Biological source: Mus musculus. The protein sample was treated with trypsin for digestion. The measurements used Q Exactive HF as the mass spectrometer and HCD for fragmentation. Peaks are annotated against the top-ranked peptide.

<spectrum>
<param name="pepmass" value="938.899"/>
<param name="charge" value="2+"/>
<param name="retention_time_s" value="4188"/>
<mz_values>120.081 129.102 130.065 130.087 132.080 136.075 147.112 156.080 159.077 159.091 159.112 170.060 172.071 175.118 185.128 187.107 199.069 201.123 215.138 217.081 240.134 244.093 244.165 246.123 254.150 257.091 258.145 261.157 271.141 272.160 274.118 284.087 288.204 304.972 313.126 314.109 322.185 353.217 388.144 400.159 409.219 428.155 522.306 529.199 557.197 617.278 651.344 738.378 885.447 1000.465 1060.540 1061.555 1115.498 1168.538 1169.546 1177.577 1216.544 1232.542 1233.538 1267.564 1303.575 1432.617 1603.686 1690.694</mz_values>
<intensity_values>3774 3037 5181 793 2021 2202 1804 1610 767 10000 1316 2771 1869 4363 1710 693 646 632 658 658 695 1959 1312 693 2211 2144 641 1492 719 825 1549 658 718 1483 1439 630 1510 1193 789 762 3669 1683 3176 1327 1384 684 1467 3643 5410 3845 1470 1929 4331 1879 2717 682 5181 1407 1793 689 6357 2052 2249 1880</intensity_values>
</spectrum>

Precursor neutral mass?
Multiplying (m/z − 1.00728) by 2 gives a neutral mass of 1875.783 Da.

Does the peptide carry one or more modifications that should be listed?
Negative.

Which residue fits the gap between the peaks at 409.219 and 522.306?
The residue matching the gap of 113.087 is leucine or isoleucine (L/I), residue mass 113.084.

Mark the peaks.
y1 = 175.12 | y2 = 322.19 | y3 = 409.22 | y4 = 522.31 | y5 = 651.34 | y6 = 738.38 | y7 = 885.45 | y8 = 1000.47 | y9 = 1115.50 | y10 = 1216.54 | y11 = 1303.58 | y12 = 1432.62 | y14 = 1603.69 | b2 = 274.12 | b3-H2O = 313.13 | b4-NH3 = 428.16 | b5-NH3 = 557.20 | a2 = 246.12 | GN internal = 172.07 | ES-H2O internal = 199.07 | LS internal = 201.12 | ES internal = 217.08 | NE internal = 244.09 | SGNE internal = 388.14 | imm(F) = 120.08 | imm(W) = 159.09

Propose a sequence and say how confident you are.
WSGNESTDDFSELSFR (99%)